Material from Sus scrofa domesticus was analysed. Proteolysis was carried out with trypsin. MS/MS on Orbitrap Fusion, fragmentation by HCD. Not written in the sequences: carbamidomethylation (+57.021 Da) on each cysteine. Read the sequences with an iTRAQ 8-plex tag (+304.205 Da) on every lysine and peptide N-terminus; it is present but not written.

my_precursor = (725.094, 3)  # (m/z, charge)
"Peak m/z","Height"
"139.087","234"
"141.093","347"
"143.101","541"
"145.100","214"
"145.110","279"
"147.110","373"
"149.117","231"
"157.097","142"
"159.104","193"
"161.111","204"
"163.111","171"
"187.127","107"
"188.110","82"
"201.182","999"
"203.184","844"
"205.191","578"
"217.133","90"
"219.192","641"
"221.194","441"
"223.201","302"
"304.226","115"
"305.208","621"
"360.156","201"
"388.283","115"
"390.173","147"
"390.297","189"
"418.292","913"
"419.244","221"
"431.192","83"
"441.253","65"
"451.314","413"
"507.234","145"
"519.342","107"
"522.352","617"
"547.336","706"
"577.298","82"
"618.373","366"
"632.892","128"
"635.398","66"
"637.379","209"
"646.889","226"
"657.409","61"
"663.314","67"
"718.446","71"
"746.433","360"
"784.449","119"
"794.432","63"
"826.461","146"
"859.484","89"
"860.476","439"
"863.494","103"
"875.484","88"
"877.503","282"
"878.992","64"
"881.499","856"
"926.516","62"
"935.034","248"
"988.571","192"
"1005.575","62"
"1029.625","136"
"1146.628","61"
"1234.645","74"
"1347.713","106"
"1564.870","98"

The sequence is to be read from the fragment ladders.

The precursor at m/z 725.094 with charge 3+ has a neutral mass of 2172.260 Da.

The y ladder begins at 19.018 (water plus a proton) and is read from the C-terminus:
y1 451.314: +432.296 = K(+304.21)
y2 522.352: +71.038 = A
y3 637.379: +115.027 = D
y4 784.449: +147.070 = F
y5 881.499: +97.050 = P
Last y ion to MH+: 1291.77 = a stretch that the mass alone does not identify

b ions, from the N-terminus, starting at a proton (1.007):
b1 418.292: +417.285 = L/I with the terminal +304.21
b2 547.336: +129.044 = E
b3 618.373: +71.037 = A
b4 746.433: +128.060 = Q
b5 860.476: +114.043 = N

From b 860.476, y 881.499 and the neutral mass: 432.30 = K(+304.21)

For the matched peptide, IEAQNKPFDAK, the calculated mass is 2172.267 Da. Telling L from I takes more than these masses.

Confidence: very strong, 99%
Assignments: 451.314 y1, 522.352 y2, 637.379 y3, 784.449 y4, 881.499 y5, 441.253 y5++, 418.292 b1, 547.336 b2, 618.373 b3, 746.433 b4, 860.476 b5, 646.889 b6++, 826.461 b9++, 863.494 y5-H2O, 390.297 a1, 519.342 a2, 360.156 int PFD, 431.192 int PFDA